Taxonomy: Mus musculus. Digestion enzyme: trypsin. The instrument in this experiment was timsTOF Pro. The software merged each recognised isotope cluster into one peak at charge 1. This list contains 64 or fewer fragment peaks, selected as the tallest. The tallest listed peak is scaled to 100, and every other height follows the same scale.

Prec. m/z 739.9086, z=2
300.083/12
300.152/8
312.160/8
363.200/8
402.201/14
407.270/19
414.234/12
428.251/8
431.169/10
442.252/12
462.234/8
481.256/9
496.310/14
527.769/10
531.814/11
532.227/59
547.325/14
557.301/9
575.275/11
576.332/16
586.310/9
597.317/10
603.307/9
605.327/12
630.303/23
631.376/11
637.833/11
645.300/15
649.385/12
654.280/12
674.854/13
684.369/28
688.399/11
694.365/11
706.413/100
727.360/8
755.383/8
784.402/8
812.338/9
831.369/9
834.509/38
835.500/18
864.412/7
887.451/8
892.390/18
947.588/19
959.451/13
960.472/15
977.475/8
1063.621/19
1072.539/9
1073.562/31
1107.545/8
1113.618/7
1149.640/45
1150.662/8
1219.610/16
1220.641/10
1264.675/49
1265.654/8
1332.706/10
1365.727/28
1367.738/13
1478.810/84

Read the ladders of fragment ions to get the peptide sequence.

The neutral mass calculated from the precursor m/z 739.9086 and charge 2+ is 1477.803 Da.

y ladder, read from the C-terminal end, beginning with water plus a proton (19.018):
y(n) 407.270: +388.252 = a gap, left open
y(n) 649.385: +242.115 = a gap that may be E + L/I, or N + Q (this step gives no order)
y(n) 706.413: +57.028 = G
y(n) 834.509: +128.096 = K
y(n) 947.588: +113.079 = L/I
y(n) 1149.640: +202.052 = a gap that may be D + S (this step gives no order)
y(n) 1264.675: +115.035 = D
y(n) 1365.727: +101.052 = T
Last y ion to MH+: 113.08 = L/I

b series | from N-terminus | start H+ (1.007):
b(n) 532.227: +531.220 = a gap, left open
b(n) 645.300: +113.073 = L/I
b(n) 959.451: +314.151 = a gap that may be Q + W (this step gives no order)
b(n) 1072.539: +113.088 = L/I
b(n) 1219.610: +147.071 = F
b(n) 1332.706: +113.096 = L/I
Mass difference, last b ion to MH+ minus H2O: 128.09 = K

Joining the ladders at b 959.451 and y 649.385: 129.02 = E

These singly charged ions give only part of the sequence: LTD<202.052>LKGELFLK. Any L could be I.

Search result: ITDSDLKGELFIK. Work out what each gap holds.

202.052 Da is SD, whose residues add up to 202.059.
Whole peptide: calculated 1477.803 Da, measured 1477.803.

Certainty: almost certain
Annotated peaks:
300.152: int. GEL
312.160: b3-18
407.270: y3
414.234: int. DLKG
428.251: int. LKGE
527.769: b10-18^2+
531.814: y9^2+
532.227: b5
631.376: y5-18
645.300: b6
649.385: y5
674.854: y12-17^2+
688.399: y6-18
706.413: y6
755.383: b7-18
834.509: y7
947.588: y8
959.451: b9
1072.539: b10
1149.640: y10
1219.610: b11
1264.675: y11
1332.706: b12
1365.727: y12
1478.810: precursor